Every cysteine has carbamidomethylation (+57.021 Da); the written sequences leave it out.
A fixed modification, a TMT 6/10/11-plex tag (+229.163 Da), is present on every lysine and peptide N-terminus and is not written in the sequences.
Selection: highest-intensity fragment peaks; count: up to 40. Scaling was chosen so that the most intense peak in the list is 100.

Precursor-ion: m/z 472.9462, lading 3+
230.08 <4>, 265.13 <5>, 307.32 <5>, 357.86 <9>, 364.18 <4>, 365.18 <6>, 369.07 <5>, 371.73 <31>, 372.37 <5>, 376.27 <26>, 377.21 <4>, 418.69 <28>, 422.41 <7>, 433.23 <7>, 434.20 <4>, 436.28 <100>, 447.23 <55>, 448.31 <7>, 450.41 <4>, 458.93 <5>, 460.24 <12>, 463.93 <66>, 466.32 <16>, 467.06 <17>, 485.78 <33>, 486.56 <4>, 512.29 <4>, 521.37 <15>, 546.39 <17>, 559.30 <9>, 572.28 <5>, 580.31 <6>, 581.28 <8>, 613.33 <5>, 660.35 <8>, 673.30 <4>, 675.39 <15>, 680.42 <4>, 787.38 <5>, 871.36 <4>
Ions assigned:
| m/z | ion |
|---|---|
| 307.32 | b(3)^2 |
| 357.86 | y(7)-H2O^3 or y(7)-NH3^3 |
| 371.73 | b(4)^2 |
| 376.27 | y(1) |
| 377.21 | y(1) M+1 |
| 436.28 | b(5)^2 |
| 447.23 | y(2) |
| 466.32 | b(2) |
| 467.06 | precursor-H2O^3 |
| 485.78 | b(6)^2 |
| 512.29 | b(7)-H2O^2 |
| 521.37 | b(7)^2 |
| 546.39 | y(3) |
| 613.33 | b(3) |
| 675.39 | y(4) |
| 871.36 | b(5) |
Potential peptides:
* VHFEEVAK, 0.99
Chemical formula: C60[13C]8H107N13[15N]2O17 | Precursor mass error: -0.8 ppm | Protein match: Afamin (AFM, P43652) | Cleavage: one end was not made by the enzyme | Order not fixed by the main ion series: V1-H2

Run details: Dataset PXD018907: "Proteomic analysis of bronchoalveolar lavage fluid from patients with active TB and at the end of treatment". Origin (species): Homo sapiens. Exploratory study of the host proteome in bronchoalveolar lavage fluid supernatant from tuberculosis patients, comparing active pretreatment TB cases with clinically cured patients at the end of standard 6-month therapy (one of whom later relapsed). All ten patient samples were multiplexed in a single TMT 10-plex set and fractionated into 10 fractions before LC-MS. Protein cleavage by trypsin. These are CID spectra acquired on Orbitrap Fusion Lumos. MS2 resolution: low (0.5 m/z tolerance).